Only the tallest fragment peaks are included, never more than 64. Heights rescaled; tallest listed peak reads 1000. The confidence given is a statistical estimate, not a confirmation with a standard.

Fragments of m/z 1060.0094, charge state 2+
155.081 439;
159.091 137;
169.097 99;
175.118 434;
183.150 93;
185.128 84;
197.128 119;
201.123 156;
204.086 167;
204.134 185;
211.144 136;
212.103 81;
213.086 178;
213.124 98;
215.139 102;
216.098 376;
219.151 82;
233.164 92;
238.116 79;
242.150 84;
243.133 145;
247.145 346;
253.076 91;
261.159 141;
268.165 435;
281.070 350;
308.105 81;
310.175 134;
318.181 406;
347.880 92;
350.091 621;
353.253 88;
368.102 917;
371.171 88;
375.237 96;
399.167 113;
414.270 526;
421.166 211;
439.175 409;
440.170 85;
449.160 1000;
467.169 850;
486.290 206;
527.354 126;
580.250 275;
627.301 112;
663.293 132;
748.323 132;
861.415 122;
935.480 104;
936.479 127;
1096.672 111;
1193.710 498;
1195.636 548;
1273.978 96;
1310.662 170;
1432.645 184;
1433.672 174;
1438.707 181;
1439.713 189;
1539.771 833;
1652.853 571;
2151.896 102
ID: C[Pyro-carbamidomethyl]HSVITQDFLTC[Carbamidomethyl]WLSIR
Estimated confidence: likely
Fragment assignments: 159.09 (imm W), 175.12 (y1), 197.13 (internal IT-H2O), 201.12 (internal LS), 215.14 (internal IT), 233.16 (internal FL-CO), 253.08 (a2), 261.16 (internal FL), 281.07 (b2), 350.09 (b3-H2O), 368.10 (b3), 375.24 (y3), 439.18 (a4), 449.16 (b4-H2O), 467.17 (b4), 580.25 (b5), 663.29 (b6-H2O), 935.48 (y7), 1195.64 (y9), 1310.66 (y10), 1438.71 (y11), 1439.71 (y11 isotope), 1539.77 (y12), 1652.85 (y13)

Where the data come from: Material from Homo sapiens was analysed. Digestion was done with trypsin. Run on Q Exactive, fragmented with HCD.